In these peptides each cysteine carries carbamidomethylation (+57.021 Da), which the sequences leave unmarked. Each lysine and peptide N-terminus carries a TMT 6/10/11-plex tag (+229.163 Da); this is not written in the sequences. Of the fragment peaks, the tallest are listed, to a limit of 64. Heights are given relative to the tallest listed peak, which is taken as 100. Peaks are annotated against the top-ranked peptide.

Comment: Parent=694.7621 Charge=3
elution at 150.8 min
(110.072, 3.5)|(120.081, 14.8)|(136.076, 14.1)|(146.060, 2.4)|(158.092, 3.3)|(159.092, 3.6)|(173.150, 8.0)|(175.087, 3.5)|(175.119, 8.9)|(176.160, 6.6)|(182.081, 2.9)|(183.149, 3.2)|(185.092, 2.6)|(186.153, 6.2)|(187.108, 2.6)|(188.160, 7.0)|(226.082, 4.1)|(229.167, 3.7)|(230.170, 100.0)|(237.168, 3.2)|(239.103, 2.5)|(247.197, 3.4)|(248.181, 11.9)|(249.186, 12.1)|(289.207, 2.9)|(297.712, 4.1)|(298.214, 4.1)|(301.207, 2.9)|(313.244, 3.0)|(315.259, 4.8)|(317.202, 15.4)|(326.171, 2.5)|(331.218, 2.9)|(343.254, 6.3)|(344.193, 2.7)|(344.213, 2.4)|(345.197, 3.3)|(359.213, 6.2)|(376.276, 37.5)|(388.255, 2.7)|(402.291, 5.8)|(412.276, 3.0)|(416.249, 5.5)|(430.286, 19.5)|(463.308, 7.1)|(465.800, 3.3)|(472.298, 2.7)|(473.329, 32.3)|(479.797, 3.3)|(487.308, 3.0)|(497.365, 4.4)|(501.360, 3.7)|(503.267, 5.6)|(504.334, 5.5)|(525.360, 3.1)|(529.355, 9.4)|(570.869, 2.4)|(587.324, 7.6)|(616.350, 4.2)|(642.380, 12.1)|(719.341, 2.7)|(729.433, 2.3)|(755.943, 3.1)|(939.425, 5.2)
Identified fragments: 159.092 -> imm(W), 230.170 -> tag ion, 237.168 -> y2++, 326.171 -> int PID, 376.276 -> y1, 388.255 -> a1, 416.249 -> b1, 473.329 -> y2, 479.797 -> b4++, 642.380 -> b7++, 755.943 -> b9++
Call: WQGKPIDVQVPK
Est. probability: 0.99
Mods: only the fixed ones; Calculated mass: 2081.2606 Da; Intensity explained: 42%; Backbone bonds with an ion: 6 of 11; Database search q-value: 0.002; Order not fixed by the main ion series: Q2-K4, P5-D7, V8-Q9

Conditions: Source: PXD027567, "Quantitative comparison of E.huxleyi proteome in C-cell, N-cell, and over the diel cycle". Sample from Emiliania huxleyi. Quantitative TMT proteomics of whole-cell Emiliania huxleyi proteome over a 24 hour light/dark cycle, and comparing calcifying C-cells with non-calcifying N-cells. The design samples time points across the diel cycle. The sample was digested using trypsin. Fragmentation was carried out by HCD, with Q Exactive HF as the instrument.